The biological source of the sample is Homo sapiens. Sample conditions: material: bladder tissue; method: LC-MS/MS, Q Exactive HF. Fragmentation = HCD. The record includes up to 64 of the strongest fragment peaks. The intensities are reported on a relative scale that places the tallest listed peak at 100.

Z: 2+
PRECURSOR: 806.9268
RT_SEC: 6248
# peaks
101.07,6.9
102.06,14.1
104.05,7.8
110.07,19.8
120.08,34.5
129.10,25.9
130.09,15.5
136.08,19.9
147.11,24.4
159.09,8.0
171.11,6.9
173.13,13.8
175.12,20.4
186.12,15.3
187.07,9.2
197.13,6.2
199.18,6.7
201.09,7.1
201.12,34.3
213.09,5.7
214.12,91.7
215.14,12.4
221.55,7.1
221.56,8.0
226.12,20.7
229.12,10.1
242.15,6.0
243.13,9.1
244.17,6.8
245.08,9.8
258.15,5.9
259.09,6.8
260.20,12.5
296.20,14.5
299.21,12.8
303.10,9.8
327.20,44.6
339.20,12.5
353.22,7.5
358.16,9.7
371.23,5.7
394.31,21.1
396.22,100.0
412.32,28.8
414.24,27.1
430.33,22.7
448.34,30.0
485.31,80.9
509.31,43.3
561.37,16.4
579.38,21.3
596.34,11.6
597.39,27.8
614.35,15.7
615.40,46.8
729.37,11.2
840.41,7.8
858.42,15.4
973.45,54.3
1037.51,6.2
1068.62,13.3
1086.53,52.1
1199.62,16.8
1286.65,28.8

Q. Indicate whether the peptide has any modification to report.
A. Yes. Modification(s): carbamylation on the N-terminus.

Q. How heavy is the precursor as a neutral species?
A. 1611.839 Da, from (m/z − 1.00728) × 2.

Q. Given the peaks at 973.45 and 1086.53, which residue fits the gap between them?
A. Gap: 113.08 | Match: leucine or isoleucine (L/I) | Residue mass: 113.08

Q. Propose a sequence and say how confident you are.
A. [Carbamyl]-GIISLLDEDEPQLK
Match confidence: firm, 99%
Other contenders: -

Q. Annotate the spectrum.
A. [(147.11, "y1"), (260.20, "y2"), (485.31, "y4"), (614.35, "y5"), (729.37, "y6"), (858.42, "y7"), (973.45, "y8"), (1086.53, "y9"), (1199.62, "y10"), (1286.65, "y11"), (214.12, "b2"), (327.20, "b3"), (414.24, "b4"), (129.10, "y1-18"), (130.09, "y1-17"), (371.23, "y3-17"), (596.34, "y5-18"), (840.41, "y7-18"), (396.22, "b4-18"), (509.31, "b5-18"), (186.12, "a2"), (299.21, "a3"), (173.13, "internal IS-28"), (201.12, "internal IS"), (226.12, "internal PQ"), (229.12, "internal LD"), (242.15, "internal QL"), (245.08, "internal DE"), (339.20, "internal PQL"), (358.16, "internal LDE"), (101.07, "imm(Q)"), (102.06, "imm(E)")]

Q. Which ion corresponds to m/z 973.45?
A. The ion y8 accounts for m/z 973.45: the last 8 residues (DEDEPQLK), charge 1+.